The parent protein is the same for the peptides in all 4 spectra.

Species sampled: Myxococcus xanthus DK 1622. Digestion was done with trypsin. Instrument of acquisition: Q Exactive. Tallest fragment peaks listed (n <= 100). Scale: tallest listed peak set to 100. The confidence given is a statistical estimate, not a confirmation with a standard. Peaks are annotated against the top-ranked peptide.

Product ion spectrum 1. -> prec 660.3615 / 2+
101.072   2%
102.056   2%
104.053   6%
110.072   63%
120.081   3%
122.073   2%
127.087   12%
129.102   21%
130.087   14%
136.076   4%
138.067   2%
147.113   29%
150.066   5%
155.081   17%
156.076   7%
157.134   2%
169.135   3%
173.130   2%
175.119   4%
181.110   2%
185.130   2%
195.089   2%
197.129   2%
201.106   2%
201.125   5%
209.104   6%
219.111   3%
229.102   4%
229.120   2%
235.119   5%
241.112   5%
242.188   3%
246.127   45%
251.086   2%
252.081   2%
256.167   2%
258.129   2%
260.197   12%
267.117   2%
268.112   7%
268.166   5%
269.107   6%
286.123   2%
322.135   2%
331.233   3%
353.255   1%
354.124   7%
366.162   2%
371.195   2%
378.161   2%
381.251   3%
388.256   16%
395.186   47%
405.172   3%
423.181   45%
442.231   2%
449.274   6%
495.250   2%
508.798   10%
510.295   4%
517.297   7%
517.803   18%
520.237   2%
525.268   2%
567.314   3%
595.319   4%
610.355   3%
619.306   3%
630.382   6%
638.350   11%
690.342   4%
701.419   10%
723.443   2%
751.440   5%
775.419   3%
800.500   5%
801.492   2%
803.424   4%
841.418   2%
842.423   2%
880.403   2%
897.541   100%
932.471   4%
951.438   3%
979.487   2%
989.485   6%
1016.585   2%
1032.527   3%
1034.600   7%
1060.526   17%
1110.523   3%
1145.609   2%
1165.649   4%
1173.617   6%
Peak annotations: y(1)+ 147.113; y(2)+ 260.197; y(3)+ 331.233; y(4)+ 388.256; y(5)+ 517.297; y(6)+ 630.382; y(7)+ 701.419; y(9)+ 897.541; y(9)++ 449.274; y(10)+ 1034.600; y(10)++ 517.803; y(11)+ 1165.649; b(2)+ 155.081; b(3)+ 286.123; b(4)+ 423.181; b(5)+ 520.237; b(6)+ 619.306; b(7)+ 690.342; b(8)+ 803.424; b(9)+ 932.471; b(10)+ 989.485; b(10)++ 495.250; b(11)+ 1060.526; b(12)+ 1173.617; y(1)-H2O+ 129.102; y(1)-NH3+ 130.087; y(2)-H2O+ 242.188; y(10)-H2O+ 1016.585; y(10)-H2O++ 508.798; b(3)-H2O+ 268.112; b(4)-H2O+ 405.172; a(2)+ 127.087; a(3)+ 258.129; a(4)+ 395.186; a(11)+ 1032.527; a(12)+ 1145.609; internal AL-CO 157.134; internal PV-CO 169.135; internal AL 185.130; internal PV 197.129; internal PM-CO 201.106; internal PM 229.102; internal HP 235.119; internal MH-CO 241.112; internal PVA 268.166; internal MH 269.107; internal PMH 366.162; internal ALEG 371.195; internal PVAL 381.251; internal PVALE 510.295; internal PVALEG 567.314; immonium E 102.056; immonium M 104.053; immonium H 110.072
Potential peptides: {"GPMHPVALEGALK": "99%"}

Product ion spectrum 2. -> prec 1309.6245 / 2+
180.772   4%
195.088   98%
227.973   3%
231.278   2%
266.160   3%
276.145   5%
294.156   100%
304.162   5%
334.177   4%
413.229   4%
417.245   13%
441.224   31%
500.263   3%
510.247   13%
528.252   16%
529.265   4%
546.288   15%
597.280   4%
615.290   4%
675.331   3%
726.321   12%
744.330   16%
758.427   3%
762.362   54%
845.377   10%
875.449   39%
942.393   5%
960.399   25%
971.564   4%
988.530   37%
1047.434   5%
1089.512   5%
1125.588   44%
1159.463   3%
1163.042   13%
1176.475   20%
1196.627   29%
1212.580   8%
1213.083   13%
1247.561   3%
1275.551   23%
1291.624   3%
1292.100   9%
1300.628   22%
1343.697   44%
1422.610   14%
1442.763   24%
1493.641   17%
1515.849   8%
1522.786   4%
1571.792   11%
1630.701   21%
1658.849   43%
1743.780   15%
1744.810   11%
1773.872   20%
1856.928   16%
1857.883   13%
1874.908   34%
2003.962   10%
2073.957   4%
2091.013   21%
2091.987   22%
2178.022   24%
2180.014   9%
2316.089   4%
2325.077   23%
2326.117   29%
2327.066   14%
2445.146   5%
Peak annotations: y(2)+ 304.162; y(3)+ 417.245; y(4)+ 546.288; y(5)+ 675.331; y(6)+ 762.362; y(7)+ 875.449; y(8)+ 988.530; y(9)+ 1125.588; y(10)+ 1196.627; y(11)+ 1343.697; y(12)+ 1442.763; y(13)+ 1571.792; y(14)+ 1658.849; y(15)+ 1773.872; y(16)+ 1874.908; y(17)+ 2003.962; y(18)+ 2091.013; y(19)+ 2178.022; y(19)++ 1089.512; y(20)+ 2325.077; y(20)++ 1163.042; y(21)++ 1212.580; b(2)+ 195.088; b(3)+ 294.156; b(4)+ 441.224; b(5)+ 528.252; b(6)+ 615.290; b(7)+ 744.330; b(8)+ 845.377; b(9)+ 960.399; b(10)+ 1047.434; b(11)+ 1176.475; b(12)+ 1275.551; b(13)+ 1422.610; b(14)+ 1493.641; b(15)+ 1630.701; b(16)+ 1743.780; y(4)-NH3+ 529.265; y(16)-H2O+ 1856.928; y(16)-NH3+ 1857.883; y(18)-NH3+ 2073.957; b(3)-H2O+ 276.145; b(5)-H2O+ 510.247; b(6)-H2O+ 597.280; b(7)-H2O+ 726.321; b(9)-H2O+ 942.393; a(3)+ 266.160; a(4)+ 413.229; a(5)+ 500.263; parent-H2O++ 1300.628; internal VFS 334.177; y(21)++ isotope 1213.083
Potential peptides: {"GHVFSSETDSEVFAHLISEELER": "99%"}

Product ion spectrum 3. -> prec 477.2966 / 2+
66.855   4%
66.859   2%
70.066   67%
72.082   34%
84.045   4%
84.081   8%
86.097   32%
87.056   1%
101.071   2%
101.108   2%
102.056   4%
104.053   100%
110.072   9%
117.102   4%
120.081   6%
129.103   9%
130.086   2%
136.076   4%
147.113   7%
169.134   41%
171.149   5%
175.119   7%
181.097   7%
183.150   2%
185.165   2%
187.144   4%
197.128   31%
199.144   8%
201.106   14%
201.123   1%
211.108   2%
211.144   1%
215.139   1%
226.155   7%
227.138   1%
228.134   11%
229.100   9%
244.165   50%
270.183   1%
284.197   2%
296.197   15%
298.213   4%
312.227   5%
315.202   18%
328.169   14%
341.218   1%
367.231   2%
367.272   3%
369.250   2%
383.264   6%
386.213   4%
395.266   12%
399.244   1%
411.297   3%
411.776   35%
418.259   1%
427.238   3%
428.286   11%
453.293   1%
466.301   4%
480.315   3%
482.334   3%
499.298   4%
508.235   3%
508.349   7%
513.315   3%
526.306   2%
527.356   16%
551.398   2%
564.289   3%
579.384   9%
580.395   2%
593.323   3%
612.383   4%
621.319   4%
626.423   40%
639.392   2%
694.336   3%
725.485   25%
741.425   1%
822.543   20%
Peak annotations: y(1)+ 147.113; y(2)+ 244.165; y(3)+ 315.202; y(4)+ 428.286; y(5)+ 527.356; y(6)+ 626.423; y(7)+ 725.485; y(8)+ 822.543; y(8)++ 411.776; b(2)+ 229.100; b(3)+ 328.169; b(4)+ 427.238; b(5)+ 526.306; b(6)+ 639.392; y(1)-H2O+ 129.103; y(1)-NH3+ 130.086; y(2)-H2O+ 226.155; y(2)-NH3+ 227.138; a(2)+ 201.106; a(4)+ 399.244; internal PV-CO 169.134; internal VV-CO 171.149; internal PV 197.128; internal VV 199.144; internal VIA 284.197; internal PVV 296.197; internal VVV 298.213; internal VVI 312.227; internal VVIA 383.264; internal PVVV 395.266; internal VVVI 411.297; internal PVVVI 508.349; internal PVVVIA 579.384; immonium P 70.066; immonium V 72.082; immonium K-NH3 84.081; immonium L/I 86.097; immonium K 101.108; immonium M 104.053
Potential peptides: {"MPVVVIAPK": "99%"}
Apparently also in the isolation window: VQLLLGGPR/2 at m/z 476.80, with y(1)+ 175.119; b(2)+ 228.134; b(3)+ 341.218; y(4)+ 386.213; y(5)+ 499.298; y(6)+ 612.383

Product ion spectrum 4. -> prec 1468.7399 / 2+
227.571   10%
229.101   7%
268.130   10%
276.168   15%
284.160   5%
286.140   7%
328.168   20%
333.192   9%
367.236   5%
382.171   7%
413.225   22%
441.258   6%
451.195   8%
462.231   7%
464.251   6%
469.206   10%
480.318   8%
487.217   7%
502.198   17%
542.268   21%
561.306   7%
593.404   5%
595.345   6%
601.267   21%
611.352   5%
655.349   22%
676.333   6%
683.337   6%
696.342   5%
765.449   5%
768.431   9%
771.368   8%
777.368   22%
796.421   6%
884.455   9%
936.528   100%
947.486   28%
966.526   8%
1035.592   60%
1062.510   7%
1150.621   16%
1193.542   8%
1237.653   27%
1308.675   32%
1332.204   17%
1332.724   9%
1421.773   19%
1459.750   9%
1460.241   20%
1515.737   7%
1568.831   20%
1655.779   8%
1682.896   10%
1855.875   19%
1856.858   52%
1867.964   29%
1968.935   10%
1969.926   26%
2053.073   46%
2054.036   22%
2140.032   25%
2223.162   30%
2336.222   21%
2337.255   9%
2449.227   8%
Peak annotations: y(2)+ 276.168; y(3)+ 413.225; y(4)+ 542.268; y(5)+ 655.349; y(6)+ 768.431; y(8)+ 936.528; y(9)+ 1035.592; y(10)+ 1150.621; y(11)+ 1237.653; y(12)+ 1308.675; y(13)+ 1421.773; y(14)+ 1568.831; y(15)+ 1682.896; y(17)+ 1867.964; y(19)+ 2053.073; y(21)+ 2223.162; y(22)+ 2336.222; y(25)++ 1332.204; b(5)+ 502.198; b(6)+ 601.267; b(8)+ 771.368; b(9)+ 884.455; b(15)+ 1515.737; b(7)-H2O+ 696.342; parent-H2O++ 1459.750; parent-NH3++ 1460.241; internal PM 229.101; internal PMV 328.168
Potential peptides: {"DASPMVLGLGQGQNFLASDVPALLEHTR": "90%"}

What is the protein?
Glutamine--fructose-6-phosphate aminotransferase [isomerizing] (glmS, A0AAE6FX39).

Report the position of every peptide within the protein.
GHVFSSETDSEVFAHLISEELER (115-137), DASPMVLGLGQGQNFLASDVPALLEHTR (174-201), GPMHPVALEGALK (474-486), MPVVVIAPK (515-523).

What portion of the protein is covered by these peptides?
The coverage comes to 73 of 611 residues, or 12%.